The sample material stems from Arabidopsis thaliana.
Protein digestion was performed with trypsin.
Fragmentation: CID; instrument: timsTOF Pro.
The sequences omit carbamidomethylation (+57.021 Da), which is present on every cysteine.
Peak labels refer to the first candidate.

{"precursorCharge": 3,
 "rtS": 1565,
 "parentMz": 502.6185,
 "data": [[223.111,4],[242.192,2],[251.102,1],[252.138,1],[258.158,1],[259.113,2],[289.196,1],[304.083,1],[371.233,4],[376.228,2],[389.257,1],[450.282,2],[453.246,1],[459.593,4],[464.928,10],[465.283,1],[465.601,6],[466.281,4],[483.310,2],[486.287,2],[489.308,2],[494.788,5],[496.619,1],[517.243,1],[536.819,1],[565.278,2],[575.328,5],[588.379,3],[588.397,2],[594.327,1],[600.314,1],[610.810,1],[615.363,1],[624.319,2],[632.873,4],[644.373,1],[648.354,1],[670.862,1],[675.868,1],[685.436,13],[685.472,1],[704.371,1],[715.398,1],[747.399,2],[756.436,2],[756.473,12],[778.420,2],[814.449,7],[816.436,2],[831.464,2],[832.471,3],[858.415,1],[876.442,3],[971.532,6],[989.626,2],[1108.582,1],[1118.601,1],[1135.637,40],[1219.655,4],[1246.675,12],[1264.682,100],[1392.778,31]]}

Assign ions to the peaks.
242.192	b2
258.158	y2-18
371.233	b3
389.257	y3
464.928	y12^3+
466.281	b8^2+
494.788	b9^2+
496.619	prec-18^3+
575.328	b5
832.471	y7
971.532	b9-17
1118.601	y10-17
1135.637	y10
1246.675	y11-18
1264.682	y11
1392.778	y12

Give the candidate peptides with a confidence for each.
LKEFGVTRGELTR
Estimated probability: 0.99